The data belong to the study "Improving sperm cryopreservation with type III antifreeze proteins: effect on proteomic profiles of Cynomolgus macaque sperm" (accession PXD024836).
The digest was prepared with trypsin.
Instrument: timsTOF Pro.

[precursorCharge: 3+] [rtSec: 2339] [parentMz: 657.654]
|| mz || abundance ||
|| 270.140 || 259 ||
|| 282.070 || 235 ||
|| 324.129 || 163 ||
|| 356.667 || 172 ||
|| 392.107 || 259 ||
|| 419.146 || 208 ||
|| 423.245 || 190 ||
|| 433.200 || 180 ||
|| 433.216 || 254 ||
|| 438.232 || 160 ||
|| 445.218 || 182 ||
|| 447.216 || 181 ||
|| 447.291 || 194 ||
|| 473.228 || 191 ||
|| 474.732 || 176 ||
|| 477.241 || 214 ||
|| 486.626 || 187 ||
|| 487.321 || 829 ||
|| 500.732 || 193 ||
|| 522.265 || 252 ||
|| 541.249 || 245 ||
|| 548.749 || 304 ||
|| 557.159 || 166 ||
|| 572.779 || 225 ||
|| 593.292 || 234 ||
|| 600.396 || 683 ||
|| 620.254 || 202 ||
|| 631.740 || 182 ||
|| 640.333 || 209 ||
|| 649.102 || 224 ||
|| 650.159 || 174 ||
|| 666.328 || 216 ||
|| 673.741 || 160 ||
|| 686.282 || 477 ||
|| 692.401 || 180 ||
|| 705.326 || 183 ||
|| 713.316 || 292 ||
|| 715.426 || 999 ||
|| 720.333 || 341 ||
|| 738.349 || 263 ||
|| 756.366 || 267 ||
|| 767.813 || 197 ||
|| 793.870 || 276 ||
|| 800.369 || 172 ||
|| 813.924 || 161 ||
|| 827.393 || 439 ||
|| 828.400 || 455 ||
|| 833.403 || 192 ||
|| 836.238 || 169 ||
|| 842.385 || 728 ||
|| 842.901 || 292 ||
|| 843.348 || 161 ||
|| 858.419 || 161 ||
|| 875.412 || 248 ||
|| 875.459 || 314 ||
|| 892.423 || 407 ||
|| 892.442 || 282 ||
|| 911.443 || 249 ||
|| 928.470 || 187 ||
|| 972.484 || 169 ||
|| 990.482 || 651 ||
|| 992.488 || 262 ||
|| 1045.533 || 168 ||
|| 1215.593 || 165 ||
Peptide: STVPHAYAT(-18.01)ADC(+57.02)DLGAVLK
Probability correct: 90%
Other candidates: nothing close
Chemical formula: C86H135N23O28S; Calculated mass: 1969.9568 Da; Bond coverage: 10 of 18
Ion assignments: 270.14: b3-H2O; 438.23: y8^2+; 487.32: y5; 522.27: b5; 548.75: b11^2+; 572.78: y11^2+; 593.29: b6; 600.40: y6; 686.28: b13^2+; 715.43: y7; 738.35: b7-H2O; 756.37: b7; 793.87: y15^2+; 827.39: b8; 828.40: b8 13C; 833.40: y16-H2O^2+; 858.42: y8-NH3; 875.46: y8; 892.42: b9-H2O; 972.48: y9-H2O; 990.48: y9; 1215.59: y12